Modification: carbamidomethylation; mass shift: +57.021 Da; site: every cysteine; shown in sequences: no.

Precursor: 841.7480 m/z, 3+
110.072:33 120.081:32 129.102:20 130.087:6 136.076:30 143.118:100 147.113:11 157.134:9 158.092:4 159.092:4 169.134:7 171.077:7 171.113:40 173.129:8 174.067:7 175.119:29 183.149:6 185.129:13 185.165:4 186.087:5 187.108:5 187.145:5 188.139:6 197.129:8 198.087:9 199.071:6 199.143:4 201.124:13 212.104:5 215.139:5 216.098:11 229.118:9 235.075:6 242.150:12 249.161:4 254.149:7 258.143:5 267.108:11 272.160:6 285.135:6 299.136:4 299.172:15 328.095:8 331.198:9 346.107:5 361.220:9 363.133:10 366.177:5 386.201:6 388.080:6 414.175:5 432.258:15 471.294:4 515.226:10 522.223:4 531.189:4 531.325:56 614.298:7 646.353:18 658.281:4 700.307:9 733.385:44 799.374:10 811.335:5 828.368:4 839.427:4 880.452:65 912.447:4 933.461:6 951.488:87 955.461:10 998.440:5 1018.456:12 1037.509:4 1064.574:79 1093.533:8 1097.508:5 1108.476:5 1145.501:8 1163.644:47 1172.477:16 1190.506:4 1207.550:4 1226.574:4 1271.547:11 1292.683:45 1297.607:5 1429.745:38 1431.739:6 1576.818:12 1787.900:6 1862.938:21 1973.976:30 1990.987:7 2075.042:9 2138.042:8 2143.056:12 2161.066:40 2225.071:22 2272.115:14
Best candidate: GLQSM[Oxidation]QGQTFHEVLAFSDVASVR 99%
Modified residues: oxidation on M5 | Monoisotopic mass: 2522.2224 Da | Precursor error: -0.1 ppm | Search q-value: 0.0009
Peaks accounted for: 110.072: imm(H); 120.081: imm(F); 143.118: a2+; 157.134: internal LA-CO; 158.092: y1-NH3+; 171.113: b2+; 175.119: y1+; 185.129: internal LA; 186.087: internal QG; 187.108: internal SV; 198.087: internal QS-H2O; 201.124: internal EV-CO; 216.098: internal QS; 229.118: internal EV; 235.075: internal SM[Oxidation]; 242.150: internal LQ; 258.143: internal VAS; 267.108: internal HE; 285.135: internal FH; 299.172: b3+; 361.220: y3+; 363.133: internal QSM[Oxidation]; 366.177: internal HEV; 386.201: b4+; 414.175: internal FHE; 432.258: y4+; 515.226: b5-H2O+; 531.325: y5+; 646.353: y6+; 700.307: b7-H2O+; 733.385: y7+; 828.368: b8-H2O+; 839.427: y15++; 880.452: y8+; 951.488: y9+; 1064.574: y10+; 1163.644: y11+; 1292.683: y12+; 1429.745: y13+; 1576.818: y14+; 1787.900: y16-H2O+; 1862.938: y17+; 1973.976: y18-NH3+; 1990.987: y18+; 2138.042: y19+; 2161.066: y20-CH4SO+; 2225.071: y20+

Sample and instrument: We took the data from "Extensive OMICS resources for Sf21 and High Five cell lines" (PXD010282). The study's record names Spodoptera frugiperda and Trichoplusia ni. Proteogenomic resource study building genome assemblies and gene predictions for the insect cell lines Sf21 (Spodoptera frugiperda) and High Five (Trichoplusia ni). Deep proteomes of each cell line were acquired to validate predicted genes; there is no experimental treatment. The sample: strain: Sf21; material: cells; extract: tryptic peptides, high pH reversed-phase prefractionated; method: MaxQuant Andromeda peak list, HCD FTMS. For digestion, trypsin was used. The software merged each recognised isotope cluster into one peak at charge 1.